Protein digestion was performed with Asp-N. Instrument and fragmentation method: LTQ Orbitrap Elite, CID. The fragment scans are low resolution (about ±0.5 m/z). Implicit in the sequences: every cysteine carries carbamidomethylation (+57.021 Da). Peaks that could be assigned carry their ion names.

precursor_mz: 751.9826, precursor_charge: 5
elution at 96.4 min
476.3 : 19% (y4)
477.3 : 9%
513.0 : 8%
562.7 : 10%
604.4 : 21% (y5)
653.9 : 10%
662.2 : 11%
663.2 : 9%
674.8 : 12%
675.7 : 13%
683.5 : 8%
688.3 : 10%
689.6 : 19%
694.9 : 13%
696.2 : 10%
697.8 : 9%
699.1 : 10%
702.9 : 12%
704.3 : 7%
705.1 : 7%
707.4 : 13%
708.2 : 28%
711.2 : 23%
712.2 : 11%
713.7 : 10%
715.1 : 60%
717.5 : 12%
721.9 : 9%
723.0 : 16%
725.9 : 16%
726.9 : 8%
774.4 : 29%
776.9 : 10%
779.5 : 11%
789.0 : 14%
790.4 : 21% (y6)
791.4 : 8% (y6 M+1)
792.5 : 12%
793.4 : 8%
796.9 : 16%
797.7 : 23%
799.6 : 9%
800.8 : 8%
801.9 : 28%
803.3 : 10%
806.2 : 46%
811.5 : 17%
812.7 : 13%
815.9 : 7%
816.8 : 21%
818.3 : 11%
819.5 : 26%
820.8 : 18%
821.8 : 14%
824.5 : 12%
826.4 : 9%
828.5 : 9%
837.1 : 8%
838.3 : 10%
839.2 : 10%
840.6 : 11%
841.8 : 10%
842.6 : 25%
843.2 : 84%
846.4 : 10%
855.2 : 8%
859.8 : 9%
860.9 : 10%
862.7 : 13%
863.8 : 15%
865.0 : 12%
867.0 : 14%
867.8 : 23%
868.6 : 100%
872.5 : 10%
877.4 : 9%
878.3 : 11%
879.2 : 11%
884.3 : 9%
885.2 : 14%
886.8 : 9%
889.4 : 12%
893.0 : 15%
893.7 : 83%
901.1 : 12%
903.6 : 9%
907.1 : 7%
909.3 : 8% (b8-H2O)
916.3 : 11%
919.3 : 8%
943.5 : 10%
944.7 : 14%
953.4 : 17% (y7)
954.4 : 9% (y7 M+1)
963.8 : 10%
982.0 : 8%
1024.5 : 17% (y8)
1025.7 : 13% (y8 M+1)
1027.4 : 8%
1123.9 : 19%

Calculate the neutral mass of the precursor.
3754.877 Da, i.e. (m/z − 1.00728) × 5.

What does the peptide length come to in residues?
Length: 32 residues.

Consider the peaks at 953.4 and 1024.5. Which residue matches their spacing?
The spacing of 71.1 matches alanine (A), whose residue mass is 71.0.

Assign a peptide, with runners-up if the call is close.
DATTFEYVKNRPLAPKGDDWEQAVAYWKTLRS (99%)

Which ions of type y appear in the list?
y4, y5, y6, y7 and y8.

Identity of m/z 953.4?
Ion: y7. m/z: 953.4. Corresponds to the last 7 residues (YWKTLRS), charge 1+.